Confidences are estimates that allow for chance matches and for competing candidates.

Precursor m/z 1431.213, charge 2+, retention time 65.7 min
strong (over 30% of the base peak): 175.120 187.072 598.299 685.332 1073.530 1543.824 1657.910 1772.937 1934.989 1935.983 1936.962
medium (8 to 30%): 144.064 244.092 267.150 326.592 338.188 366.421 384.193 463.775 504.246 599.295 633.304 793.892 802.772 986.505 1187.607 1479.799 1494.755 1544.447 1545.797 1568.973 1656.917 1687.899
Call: FFGEGLFEYDLLPFLSSTISPYYR [probable]
Modified residues: none
Calculated mass: 2860.4000 Da
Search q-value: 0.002
Source protein: Alpha-crystallin A chain (CRYAA, P02489)
Residues: 26-49
Protein's organism: Homo sapiens
Order taken from the database: F1-E8, Y9-D10, L12-L15, S17-I19, P21-Y22
Fragment ions: 175.12 is y1, 338.19 is y2, 598.30 is y4, 685.33 is y5, 986.51 is y8, 1073.53 is y9, 1543.82 is y13, 1656.92 is y14, 1934.99 is y16, 633.30 is b6-18, 267.15 is a2, 187.07 is internal GE, 244.09 is internal GEG, 1935.98 is y16+i

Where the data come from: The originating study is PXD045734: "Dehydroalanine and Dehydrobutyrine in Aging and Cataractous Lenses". Sampled organism(s): Homo sapiens. Sample details: material: lens fiber cells; extract: urea-insoluble fraction; lens region: inner nucleus. Enzyme: trypsin. Instrument and fragmentation method: Q Exactive, HCD.